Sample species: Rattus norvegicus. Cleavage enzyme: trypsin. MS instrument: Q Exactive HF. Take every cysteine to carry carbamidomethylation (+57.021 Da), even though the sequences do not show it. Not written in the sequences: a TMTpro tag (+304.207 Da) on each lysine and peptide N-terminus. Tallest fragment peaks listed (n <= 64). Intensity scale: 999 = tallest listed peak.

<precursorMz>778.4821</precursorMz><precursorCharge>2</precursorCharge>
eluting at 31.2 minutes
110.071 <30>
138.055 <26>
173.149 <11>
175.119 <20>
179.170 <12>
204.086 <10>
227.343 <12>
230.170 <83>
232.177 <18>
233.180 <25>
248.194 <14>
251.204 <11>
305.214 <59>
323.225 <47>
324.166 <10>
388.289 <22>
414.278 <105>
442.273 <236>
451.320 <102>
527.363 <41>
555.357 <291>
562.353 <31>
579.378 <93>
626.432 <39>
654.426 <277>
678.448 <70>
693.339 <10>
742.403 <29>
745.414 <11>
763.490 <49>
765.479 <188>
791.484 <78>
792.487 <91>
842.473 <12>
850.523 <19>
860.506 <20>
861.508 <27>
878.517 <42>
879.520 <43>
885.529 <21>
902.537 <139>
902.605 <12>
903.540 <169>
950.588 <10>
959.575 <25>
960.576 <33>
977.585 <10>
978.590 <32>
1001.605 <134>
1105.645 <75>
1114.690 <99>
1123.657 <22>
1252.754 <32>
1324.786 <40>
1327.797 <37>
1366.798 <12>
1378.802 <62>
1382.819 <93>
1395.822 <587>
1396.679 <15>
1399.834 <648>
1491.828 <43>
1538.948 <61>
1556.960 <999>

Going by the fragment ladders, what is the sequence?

Precursor (2+) at m/z 778.4821: neutral mass 1554.950 Da.

y series read C-terminus first; origin at water plus a proton (19.018):
y1 451.320: +432.302 = K(+304.21)
y2 579.378: +128.058 = Q
y3 678.448: +99.070 = V
y4 765.479: +87.031 = S
y5 902.537: +137.058 = H
y6 1001.605: +99.068 = V
y7 1114.690: +113.085 = L/I
Last y ion to whole peptide (MH+): 441.27 = H with the terminal +304.21

b series, N-terminal end first, starting from the mass of a proton (1.007):
b1 442.273: +441.266 = H with the terminal +304.21
b2 555.357: +113.084 = L/I
b3 654.426: +99.069 = V
b4 791.484: +137.058 = H
b5 878.517: +87.033 = S
b6 977.585: +99.068 = V
b7 1105.645: +128.060 = Q
Mass difference, last b ion to MH+ minus H2O: 432.30 = K(+304.21)

Peptide match HLVHSVQK; calc. mass 1554.949 Da. The masses do not tell L from I, so that choice is not read from the ladders.

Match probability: 99%
Peaks accounted for:
ion	m/z
b2	555.36
b3	654.43
b1	442.27
y4	765.48
y5	902.54
y6	1001.61
a1	414.28
y1	451.32
y7	1114.69
y2	579.38
b4	791.48
b7	1105.65
y3	678.45
intact tag	305.21
a4	763.49
b5 13C	879.52
b5	878.52
a2	527.36
a3	626.43
y2-NH3	562.35
Imm-H	110.07
b6-H2O	959.58
b5-H2O	860.51
a5	850.52
b6	977.59
int(VHS)	324.17